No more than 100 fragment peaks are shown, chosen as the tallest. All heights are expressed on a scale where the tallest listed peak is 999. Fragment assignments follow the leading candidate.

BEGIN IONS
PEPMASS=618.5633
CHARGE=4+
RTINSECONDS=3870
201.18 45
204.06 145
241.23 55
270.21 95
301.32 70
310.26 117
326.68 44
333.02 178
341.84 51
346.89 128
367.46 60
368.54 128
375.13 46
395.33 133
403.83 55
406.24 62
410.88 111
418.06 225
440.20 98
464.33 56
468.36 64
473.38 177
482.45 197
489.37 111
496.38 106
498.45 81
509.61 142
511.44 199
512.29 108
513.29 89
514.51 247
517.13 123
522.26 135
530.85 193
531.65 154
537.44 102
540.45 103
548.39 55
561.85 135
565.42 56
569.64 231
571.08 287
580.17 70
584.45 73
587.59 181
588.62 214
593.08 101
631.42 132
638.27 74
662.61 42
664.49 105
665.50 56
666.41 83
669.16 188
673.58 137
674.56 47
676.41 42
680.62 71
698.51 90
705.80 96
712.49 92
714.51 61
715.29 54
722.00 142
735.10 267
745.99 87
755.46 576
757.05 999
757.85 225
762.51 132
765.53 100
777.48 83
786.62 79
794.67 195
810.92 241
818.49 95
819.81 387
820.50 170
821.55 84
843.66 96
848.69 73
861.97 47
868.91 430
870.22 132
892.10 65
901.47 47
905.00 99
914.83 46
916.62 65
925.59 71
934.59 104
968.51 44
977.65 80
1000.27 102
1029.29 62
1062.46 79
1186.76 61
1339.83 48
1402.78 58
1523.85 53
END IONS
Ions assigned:
ion	m/z
y2	204.06
b2	270.21
b5++	333.02
b6++	368.54
b7++	418.06
b8++	482.45
b5	664.49
b5 isotope	665.50
y11++	669.16
y6	673.58
y6 isotope	674.56
b12++	705.80
y13-H2O++	745.99
b19+++	757.05
y7	786.62
y14++	819.81
b14++	843.66
y15++	868.91
Proposed peptide: [Formyl]-QLKEHAVEGDC[Carbamidomethyl]DFQLLKLDGK
Conf.: fairly high, 85%
Molecular formula: C107H171N29O36S; Calculated mass: 2470.2162 Da; Precursor mass error: +3.2 ppm; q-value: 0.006; From protein: Alpha-2-HS-glycoprotein (AHSG, P02765); Position in protein: 104-124; Taxon: Homo sapiens; Order taken from the database: Q1-L2, K3-H5, G9-D10, C11-D12, F13-Q14, L16-D19, G20-K21

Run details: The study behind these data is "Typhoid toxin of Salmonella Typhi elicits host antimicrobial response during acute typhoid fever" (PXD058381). Taxon: Homo sapiens. Conditions of this sample: material: blood plasma, immunodepleted of 14 abundant proteins. The digest was prepared with trypsin. Setup: LTQ Orbitrap Elite, CID. MS2 resolution: low (0.5 m/z tolerance).